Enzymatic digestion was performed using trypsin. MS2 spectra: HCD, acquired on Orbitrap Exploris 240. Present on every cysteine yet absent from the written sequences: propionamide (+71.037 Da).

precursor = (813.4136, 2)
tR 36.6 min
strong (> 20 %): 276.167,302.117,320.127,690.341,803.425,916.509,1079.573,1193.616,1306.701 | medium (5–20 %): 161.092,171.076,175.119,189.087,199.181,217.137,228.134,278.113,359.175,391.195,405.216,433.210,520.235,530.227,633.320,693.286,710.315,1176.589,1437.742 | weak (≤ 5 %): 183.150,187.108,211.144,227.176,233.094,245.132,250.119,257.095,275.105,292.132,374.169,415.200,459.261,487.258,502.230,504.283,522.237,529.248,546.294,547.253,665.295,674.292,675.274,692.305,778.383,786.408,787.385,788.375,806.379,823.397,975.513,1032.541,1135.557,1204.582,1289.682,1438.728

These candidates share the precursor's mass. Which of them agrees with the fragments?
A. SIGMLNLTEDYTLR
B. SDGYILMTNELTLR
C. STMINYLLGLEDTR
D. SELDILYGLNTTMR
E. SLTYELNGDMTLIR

Candidate C. The b and y ion matches total 1 for A, 1 for B, 18 for C, 1 for D and 2 for E.

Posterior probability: 99%
Fragment matches:
161.092	a2
171.076	b2-H2O
175.119	y1
189.087	b2
199.181	int(LL-CO)
217.137	int(MI-CO)
227.176	int(LL)
228.134	int(IN)
233.094	int(TM)
245.132	int(MI)
250.119	int(NY-CO)
276.167	y2
278.113	int(NY)
292.132	a3
302.117	b3-H2O
320.127	b3
359.175	int(MIN)
374.169	y3-NH3
391.195	y3
405.216	a4
415.200	b4-H2O
433.210	b4
502.230	y4-H2O
504.283	int(INYL)
520.235	y4
522.237	int(MINY)
529.248	b5-H2O
530.227	b5-NH3
547.253	b5
633.320	y5
690.341	y6
692.305	b6-H2O
693.286	b6-NH3
710.315	b6
803.425	y7
806.379	b7-NH3
823.397	b7
916.509	y8
1079.573	y9
1176.589	y10-NH3
1193.616	y10
1289.682	y11-NH3
1306.701	y11
1437.742	y12